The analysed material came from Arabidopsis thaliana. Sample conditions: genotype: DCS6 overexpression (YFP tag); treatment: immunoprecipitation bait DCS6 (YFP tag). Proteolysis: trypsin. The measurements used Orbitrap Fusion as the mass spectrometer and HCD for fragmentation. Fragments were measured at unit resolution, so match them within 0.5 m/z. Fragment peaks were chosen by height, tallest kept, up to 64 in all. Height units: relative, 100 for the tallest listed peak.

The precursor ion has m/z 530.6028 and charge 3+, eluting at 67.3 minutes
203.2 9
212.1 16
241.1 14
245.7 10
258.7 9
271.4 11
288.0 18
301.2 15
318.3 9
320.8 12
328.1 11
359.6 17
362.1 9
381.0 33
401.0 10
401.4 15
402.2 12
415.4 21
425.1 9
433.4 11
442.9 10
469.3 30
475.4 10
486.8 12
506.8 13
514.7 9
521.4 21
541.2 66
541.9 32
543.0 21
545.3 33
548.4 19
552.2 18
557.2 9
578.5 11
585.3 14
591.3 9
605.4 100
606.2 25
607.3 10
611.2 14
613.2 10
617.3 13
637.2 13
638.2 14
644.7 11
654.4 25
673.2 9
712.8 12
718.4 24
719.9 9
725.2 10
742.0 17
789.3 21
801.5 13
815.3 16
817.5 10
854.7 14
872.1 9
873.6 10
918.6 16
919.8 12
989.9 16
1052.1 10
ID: NAAASAADEALGM[+15.9949]ILR, very strong, 99%
Modifications: oxidation on M13 | Formula: C65H112N20O24S | Matched intensity: 28% | Cleavages seen: 8 of 15 | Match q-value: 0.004 | Neutral mass: 1588.787 Da | Order not shown by the fragments: N1-A4, M13-R16
Fragment matches:
203.2 9 none
212.1 16 none
241.1 14 none
245.7 10 none
258.7 9 none
271.4 11 none
288.0 18 none
301.2 15 none
318.3 9 none
320.8 12 none
328.1 11 b4
359.6 17 none
362.1 9 none
381.0 33 none
401.0 10 none
401.4 15 y3 or b9^2
402.2 12 none
415.4 21 b5
425.1 9 none
433.4 11 none
442.9 10 none
469.3 30 b6-NH3
475.4 10 none
486.8 12 none
506.8 13 none
514.7 9 none
521.4 21 none
541.2 66 none
541.9 32 none
543.0 21 none
545.3 33 none
548.4 19 y4
552.2 18 none
557.2 9 b7
578.5 11 none
585.3 14 none
591.3 9 none
605.4 100 y5
606.2 25 y5 isotope
607.3 10 none
611.2 14 none
613.2 10 none
617.3 13 none
637.2 13 none
638.2 14 none
644.7 11 none
654.4 25 none
673.2 9 none
712.8 12 none
718.4 24 y6
719.9 9 none
725.2 10 none
742.0 17 none
789.3 21 y7
801.5 13 b9
815.3 16 none
817.5 10 none
854.7 14 none
872.1 9 none
873.6 10 none
918.6 16 y8
919.8 12 none
989.9 16 none
1052.1 10 none